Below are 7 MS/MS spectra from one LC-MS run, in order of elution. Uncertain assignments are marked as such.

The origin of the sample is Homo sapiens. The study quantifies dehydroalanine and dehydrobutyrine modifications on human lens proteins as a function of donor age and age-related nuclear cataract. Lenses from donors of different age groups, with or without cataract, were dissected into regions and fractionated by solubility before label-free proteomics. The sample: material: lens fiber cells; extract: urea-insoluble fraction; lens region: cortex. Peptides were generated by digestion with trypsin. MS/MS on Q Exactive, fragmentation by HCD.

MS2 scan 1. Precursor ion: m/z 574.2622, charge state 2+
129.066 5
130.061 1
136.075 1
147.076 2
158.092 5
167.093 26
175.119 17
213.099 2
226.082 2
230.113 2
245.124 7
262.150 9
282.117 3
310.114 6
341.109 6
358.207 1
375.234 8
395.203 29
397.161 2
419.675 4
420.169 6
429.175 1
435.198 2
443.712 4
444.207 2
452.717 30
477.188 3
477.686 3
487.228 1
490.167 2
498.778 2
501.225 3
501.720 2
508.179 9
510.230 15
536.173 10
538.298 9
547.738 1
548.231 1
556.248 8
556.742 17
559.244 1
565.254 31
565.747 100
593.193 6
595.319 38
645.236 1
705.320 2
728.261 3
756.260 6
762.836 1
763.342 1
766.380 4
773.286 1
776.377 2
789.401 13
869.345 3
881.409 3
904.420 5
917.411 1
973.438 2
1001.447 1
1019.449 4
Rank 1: QDDH[Carbamidomethyl]GYISR (prob. 75%)
What each peak is:
129.066 5 n/a
130.061 1 n/a
136.075 1 Y immonium
147.076 2 n/a
158.092 5 y1-NH3
167.093 26 n/a
175.119 17 y1
213.099 2 n/a
226.082 2 b2-H2O
230.113 2 n/a
245.124 7 y2-NH3
262.150 9 y2
282.117 3 int(DH[Carbamidomethyl]-CO)
310.114 6 int(DH[Carbamidomethyl])
341.109 6 b3-H2O
358.207 1 y3-NH3
375.234 8 y3
395.203 29 y6^2
397.161 2 n/a
419.675 4 n/a
420.169 6 n/a
429.175 1 n/a
435.198 2 n/a
443.712 4 y7-H2O^2
444.207 2 y7-NH3^2
452.717 30 y7^2
477.188 3 n/a
477.686 3 n/a
487.228 1 n/a
490.167 2 n/a
498.778 2 n/a
501.225 3 y8-H2O^2
501.720 2 y8-NH3^2
508.179 9 n/a
510.230 15 y8^2
536.173 10 b4-NH3
538.298 9 y4
547.738 1 n/a
548.231 1 n/a
556.248 8 n/a
556.742 17 n/a
559.244 1 n/a
565.254 31 precursor-H2O^2
565.747 100 precursor-NH3^2
593.193 6 b5-NH3
595.319 38 y5
645.236 1 n/a
705.320 2 n/a
728.261 3 n/a
756.260 6 b6-NH3
762.836 1 n/a
763.342 1 n/a
766.380 4 n/a
773.286 1 b6
776.377 2 n/a
789.401 13 y6
869.345 3 b7-NH3
881.409 3 n/a
904.420 5 y7
917.411 1 n/a
973.438 2 n/a
1001.447 1 y8-H2O
1019.449 4 y8

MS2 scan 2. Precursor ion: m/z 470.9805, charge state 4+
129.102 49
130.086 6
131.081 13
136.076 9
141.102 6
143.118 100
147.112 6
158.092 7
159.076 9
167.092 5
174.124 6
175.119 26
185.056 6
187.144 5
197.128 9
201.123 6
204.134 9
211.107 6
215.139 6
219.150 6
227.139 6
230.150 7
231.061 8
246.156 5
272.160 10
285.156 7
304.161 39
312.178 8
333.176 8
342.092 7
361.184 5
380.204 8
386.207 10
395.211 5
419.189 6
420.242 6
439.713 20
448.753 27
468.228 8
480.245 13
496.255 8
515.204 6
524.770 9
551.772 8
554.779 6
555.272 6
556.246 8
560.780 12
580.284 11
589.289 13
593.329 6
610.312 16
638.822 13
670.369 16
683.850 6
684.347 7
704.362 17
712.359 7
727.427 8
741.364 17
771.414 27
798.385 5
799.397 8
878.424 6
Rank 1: VQDDFVEIHGK[Carboxymethyl]HNER (prob. 75%)
What each peak is:
129.102 49 n/a
130.086 6 n/a
131.081 13 n/a
136.076 9 n/a
141.102 6 n/a
143.118 100 n/a
147.112 6 n/a
158.092 7 y1-NH3
159.076 9 n/a
167.092 5 n/a
174.124 6 n/a
175.119 26 y1
185.056 6 n/a
187.144 5 n/a
197.128 9 n/a
201.123 6 n/a
204.134 9 n/a
211.107 6 b2-NH3
215.139 6 n/a
219.150 6 n/a
227.139 6 n/a
230.150 7 n/a
231.061 8 n/a
246.156 5 n/a
272.160 10 n/a
285.156 7 n/a
304.161 39 y2
312.178 8 n/a
333.176 8 n/a
342.092 7 n/a
361.184 5 n/a
380.204 8 n/a
386.207 10 n/a
395.211 5 n/a
419.189 6 n/a
420.242 6 n/a
439.713 20 n/a
448.753 27 n/a
468.228 8 y7^2
480.245 13 n/a
496.255 8 n/a
515.204 6 n/a
524.770 9 y8^2
551.772 8 n/a
554.779 6 n/a
555.272 6 n/a
556.246 8 n/a
560.780 12 n/a
580.284 11 y9-H2O^2
589.289 13 y9^2
593.329 6 n/a
610.312 16 n/a
638.822 13 y10^2
670.369 16 n/a
683.850 6 n/a
684.347 7 n/a
704.362 17 n/a
712.359 7 y11^2
727.427 8 n/a
741.364 17 y5
771.414 27 n/a
798.385 5 y6
799.397 8 n/a
878.424 6 n/a

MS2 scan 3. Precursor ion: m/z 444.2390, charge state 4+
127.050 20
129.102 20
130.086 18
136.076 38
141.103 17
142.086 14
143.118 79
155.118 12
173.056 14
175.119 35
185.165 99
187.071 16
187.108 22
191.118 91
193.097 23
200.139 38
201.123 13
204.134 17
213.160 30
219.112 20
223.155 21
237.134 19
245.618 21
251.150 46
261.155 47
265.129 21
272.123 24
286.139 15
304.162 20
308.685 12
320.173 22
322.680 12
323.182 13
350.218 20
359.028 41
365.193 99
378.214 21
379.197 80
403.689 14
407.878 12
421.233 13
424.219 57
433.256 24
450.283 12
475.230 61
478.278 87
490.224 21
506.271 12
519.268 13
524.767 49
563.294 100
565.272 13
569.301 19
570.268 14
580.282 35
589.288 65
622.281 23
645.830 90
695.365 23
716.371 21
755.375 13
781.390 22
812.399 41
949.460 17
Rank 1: VLGDVIEVHGKHE[Carbamidomethyl]ER (prob. 30%); or VLGDVIEVHGK[Carbamidomethyl]HEER (prob. 25%); or VLGDVIEVHGKH[Carbamidomethyl]EER (prob. 10%); or VLGDVIEVH[Carbamidomethyl]GKHEER (prob. 10%)
The peaks do not settle the modification site.
What each peak is, taking the likeliest candidate:
127.050 20 n/a
129.102 20 n/a
130.086 18 n/a
136.076 38 n/a
141.103 17 n/a
142.086 14 n/a
143.118 79 n/a
155.118 12 n/a
173.056 14 n/a
175.119 35 y1
185.165 99 a2
187.071 16 n/a
187.108 22 n/a
191.118 91 n/a
193.097 23 n/a
200.139 38 n/a
201.123 13 n/a
204.134 17 n/a
213.160 30 b2
219.112 20 n/a
223.155 21 n/a
237.134 19 n/a
245.618 21 y3^2
251.150 46 n/a
261.155 47 n/a
265.129 21 n/a
272.123 24 int(GDV)
286.139 15 int(LGD)
304.162 20 y2
308.685 12 n/a
320.173 22 n/a
322.680 12 n/a
323.182 13 int(HGK)
350.218 20 n/a
359.028 41 n/a
365.193 99 n/a
378.214 21 n/a
379.197 80 n/a
403.689 14 n/a
407.878 12 n/a
421.233 13 n/a
424.219 57 n/a
433.256 24 n/a
450.283 12 n/a
475.230 61 y7^2
478.278 87 n/a
490.224 21 y3
506.271 12 n/a
519.268 13 n/a
524.767 49 y8^2
563.294 100 n/a
565.272 13 n/a
569.301 19 n/a
570.268 14 n/a
580.282 35 y9-H2O^2
589.288 65 y9^2
622.281 23 n/a
645.830 90 y10^2
695.365 23 y11^2
716.371 21 n/a
755.375 13 y5
781.390 22 y13^2
812.399 41 y6
949.460 17 y7

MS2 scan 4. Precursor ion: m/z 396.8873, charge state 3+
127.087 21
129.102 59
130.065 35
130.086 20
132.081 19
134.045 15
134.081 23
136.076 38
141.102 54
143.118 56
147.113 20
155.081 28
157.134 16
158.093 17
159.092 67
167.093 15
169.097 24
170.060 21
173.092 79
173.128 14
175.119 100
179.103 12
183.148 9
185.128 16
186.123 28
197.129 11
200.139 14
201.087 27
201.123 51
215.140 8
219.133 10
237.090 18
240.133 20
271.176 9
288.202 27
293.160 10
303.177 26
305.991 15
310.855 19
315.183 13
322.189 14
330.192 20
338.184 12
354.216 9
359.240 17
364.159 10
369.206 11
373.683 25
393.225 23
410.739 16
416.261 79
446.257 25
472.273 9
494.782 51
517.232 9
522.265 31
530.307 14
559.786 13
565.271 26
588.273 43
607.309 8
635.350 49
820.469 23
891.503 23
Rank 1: AEPAK[Carbamidomethyl]IEAFR (prob. 75%)
What each peak is:
127.087 21 n/a
129.102 59 n/a
130.065 35 n/a
130.086 20 n/a
132.081 19 n/a
134.045 15 n/a
134.081 23 n/a
136.076 38 n/a
141.102 54 n/a
143.118 56 n/a
147.113 20 n/a
155.081 28 n/a
157.134 16 n/a
158.093 17 y1-NH3
159.092 67 n/a
167.093 15 n/a
169.097 24 n/a
170.060 21 n/a
173.092 79 a2
173.128 14 n/a
175.119 100 y1
179.103 12 n/a
183.148 9 n/a
185.128 16 n/a
186.123 28 n/a
197.129 11 n/a
200.139 14 n/a
201.087 27 b2
201.123 51 n/a
215.140 8 n/a
219.133 10 n/a
237.090 18 n/a
240.133 20 n/a
271.176 9 n/a
288.202 27 n/a
293.160 10 n/a
303.177 26 n/a
305.991 15 n/a
310.855 19 n/a
315.183 13 n/a
322.189 14 y2
330.192 20 y8^3
338.184 12 n/a
354.216 9 int(PAK[Carbamidomethyl])
359.240 17 n/a
364.159 10 n/a
369.206 11 n/a
373.683 25 n/a
393.225 23 y3
410.739 16 y6^2
416.261 79 n/a
446.257 25 y7^2
472.273 9 n/a
494.782 51 y8^2
517.232 9 n/a
522.265 31 y4
530.307 14 n/a
559.786 13 n/a
565.271 26 n/a
588.273 43 n/a
607.309 8 n/a
635.350 49 y5
820.469 23 y6
891.503 23 y7

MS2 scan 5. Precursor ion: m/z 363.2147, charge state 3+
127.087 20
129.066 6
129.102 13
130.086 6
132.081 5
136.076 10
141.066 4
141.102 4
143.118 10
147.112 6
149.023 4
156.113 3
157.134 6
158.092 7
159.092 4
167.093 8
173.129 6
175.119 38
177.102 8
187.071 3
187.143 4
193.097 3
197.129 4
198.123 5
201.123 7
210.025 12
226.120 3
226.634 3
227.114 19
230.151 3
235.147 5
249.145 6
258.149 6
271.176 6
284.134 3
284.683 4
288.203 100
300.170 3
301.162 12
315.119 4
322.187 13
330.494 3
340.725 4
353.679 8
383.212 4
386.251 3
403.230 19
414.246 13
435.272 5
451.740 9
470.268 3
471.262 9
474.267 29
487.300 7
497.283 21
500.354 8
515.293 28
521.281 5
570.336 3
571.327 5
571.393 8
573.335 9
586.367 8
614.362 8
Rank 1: [Carbamidomethyl]-SRLTVADIR (prob. 75%)
What each peak is:
127.087 20 n/a
129.066 6 n/a
129.102 13 n/a
130.086 6 n/a
132.081 5 n/a
136.076 10 n/a
141.066 4 n/a
141.102 4 n/a
143.118 10 n/a
147.112 6 n/a
149.023 4 n/a
156.113 3 n/a
157.134 6 n/a
158.092 7 y1-NH3
159.092 4 n/a
167.093 8 n/a
173.129 6 int(TV-CO)
175.119 38 y1
177.102 8 n/a
187.071 3 int(AD)
187.143 4 n/a
193.097 3 n/a
197.129 4 n/a
198.123 5 n/a
201.123 7 int(TV)
210.025 12 n/a
226.120 3 n/a
226.634 3 n/a
227.114 19 n/a
230.151 3 n/a
235.147 5 n/a
249.145 6 b4-H2O^2
258.149 6 b4^2
271.176 6 y2-NH3
284.134 3 b2-NH3
284.683 4 n/a
288.203 100 y2
300.170 3 n/a
301.162 12 b2
315.119 4 n/a
322.187 13 n/a
330.494 3 n/a
340.725 4 n/a
353.679 8 n/a
383.212 4 n/a
386.251 3 a3
403.230 19 y3
414.246 13 b3
435.272 5 n/a
451.740 9 n/a
470.268 3 n/a
471.262 9 n/a
474.267 29 y4
487.300 7 a4
497.283 21 b4-H2O
500.354 8 n/a
515.293 28 b4
521.281 5 n/a
570.336 3 n/a
571.327 5 n/a
571.393 8 n/a
573.335 9 y5
586.367 8 a5
614.362 8 b5

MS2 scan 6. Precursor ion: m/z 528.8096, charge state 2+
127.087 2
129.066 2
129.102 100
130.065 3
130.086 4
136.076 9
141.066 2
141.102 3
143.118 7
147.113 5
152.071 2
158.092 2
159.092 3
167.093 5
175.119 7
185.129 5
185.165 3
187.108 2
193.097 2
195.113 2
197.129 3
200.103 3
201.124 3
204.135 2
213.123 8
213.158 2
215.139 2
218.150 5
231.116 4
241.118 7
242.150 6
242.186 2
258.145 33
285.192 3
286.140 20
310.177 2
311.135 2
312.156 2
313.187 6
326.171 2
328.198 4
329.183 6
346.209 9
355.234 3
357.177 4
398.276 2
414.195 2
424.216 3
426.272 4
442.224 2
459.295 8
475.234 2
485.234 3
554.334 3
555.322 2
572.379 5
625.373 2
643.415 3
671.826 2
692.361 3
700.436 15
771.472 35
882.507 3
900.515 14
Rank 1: [Carbamidomethyl]-VEAGALLQAK (prob. 85%)
What each peak is:
127.087 2 n/a
129.066 2 int(AG)
129.102 100 a1
130.065 3 n/a
130.086 4 y1-NH3
136.076 9 n/a
141.066 2 n/a
141.102 3 n/a
143.118 7 n/a
147.113 5 y1
152.071 2 n/a
158.092 2 n/a
159.092 3 n/a
167.093 5 n/a
175.119 7 n/a
185.129 5 int(AL)
185.165 3 n/a
187.108 2 n/a
193.097 2 n/a
195.113 2 n/a
197.129 3 n/a
200.103 3 int(QA)
201.124 3 y2-NH3
204.135 2 n/a
213.123 8 n/a
213.158 2 n/a
215.139 2 n/a
218.150 5 y2
231.116 4 n/a
241.118 7 n/a
242.150 6 int(LQ)
242.186 2 n/a
258.145 33 a2
285.192 3 n/a
286.140 20 b2
310.177 2 n/a
311.135 2 n/a
312.156 2 n/a
313.187 6 int(LQA)
326.171 2 n/a
328.198 4 y3-H2O
329.183 6 a3
346.209 9 y3
355.234 3 int(LLQ)
357.177 4 b3
398.276 2 n/a
414.195 2 b4
424.216 3 n/a
426.272 4 int(ALLQ)
442.224 2 n/a
459.295 8 y4
475.234 2 n/a
485.234 3 b5
554.334 3 n/a
555.322 2 n/a
572.379 5 y5
625.373 2 n/a
643.415 3 y6
671.826 2 n/a
692.361 3 n/a
700.436 15 y7
771.472 35 y8
882.507 3 y9-H2O
900.515 14 y9

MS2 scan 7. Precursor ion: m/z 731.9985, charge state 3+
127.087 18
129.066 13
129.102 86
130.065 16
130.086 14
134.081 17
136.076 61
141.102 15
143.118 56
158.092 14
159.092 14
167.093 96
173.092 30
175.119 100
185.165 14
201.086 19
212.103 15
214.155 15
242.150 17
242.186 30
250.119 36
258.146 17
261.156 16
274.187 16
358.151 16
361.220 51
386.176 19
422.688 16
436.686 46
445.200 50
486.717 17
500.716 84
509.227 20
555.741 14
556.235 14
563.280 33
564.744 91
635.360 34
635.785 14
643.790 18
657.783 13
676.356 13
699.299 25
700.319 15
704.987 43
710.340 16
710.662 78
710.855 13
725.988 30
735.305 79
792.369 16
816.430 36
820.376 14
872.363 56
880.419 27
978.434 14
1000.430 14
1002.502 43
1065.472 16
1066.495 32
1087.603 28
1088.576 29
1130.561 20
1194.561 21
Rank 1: [Carbamidomethyl]-RGDYADHQQWM[Oxidation]GLSDSVR (prob. 55%); or RGD[Carbamidomethyl]YADHQQWM[Oxidation]GLSDSVR (prob. 10%)
The peaks do not settle the modification site.
What each peak is, taking the likeliest candidate:
127.087 18 n/a
129.066 13 n/a
129.102 86 n/a
130.065 16 n/a
130.086 14 n/a
134.081 17 n/a
136.076 61 Y immonium
141.102 15 n/a
143.118 56 n/a
158.092 14 y1-NH3
159.092 14 W immonium
167.093 96 n/a
173.092 30 n/a
175.119 100 y1
185.165 14 n/a
201.086 19 n/a
212.103 15 n/a
214.155 15 n/a
242.150 17 n/a
242.186 30 n/a
250.119 36 n/a
258.146 17 int(GLS)
261.156 16 n/a
274.187 16 y2
358.151 16 n/a
361.220 51 y3
386.176 19 b3
422.688 16 n/a
436.686 46 b7^2
445.200 50 n/a
486.717 17 n/a
500.716 84 b8^2
509.227 20 n/a
555.741 14 b9-H2O^2
556.235 14 b9-NH3^2
563.280 33 y5
564.744 91 b9^2
635.360 34 n/a
635.785 14 n/a
643.790 18 n/a
657.783 13 b10^2
676.356 13 y6
699.299 25 n/a
700.319 15 n/a
704.987 43 n/a
710.340 16 n/a
710.662 78 precursor-CH4SO^3
710.855 13 n/a
725.988 30 precursor-H2O^3
735.305 79 b6
792.369 16 n/a
816.430 36 n/a
820.376 14 n/a
872.363 56 b7
880.419 27 y8
978.434 14 n/a
1000.430 14 b8
1002.502 43 y9-CH4SO
1065.472 16 n/a
1066.495 32 y9
1087.603 28 n/a
1088.576 29 n/a
1130.561 20 y10-CH4SO
1194.561 21 y10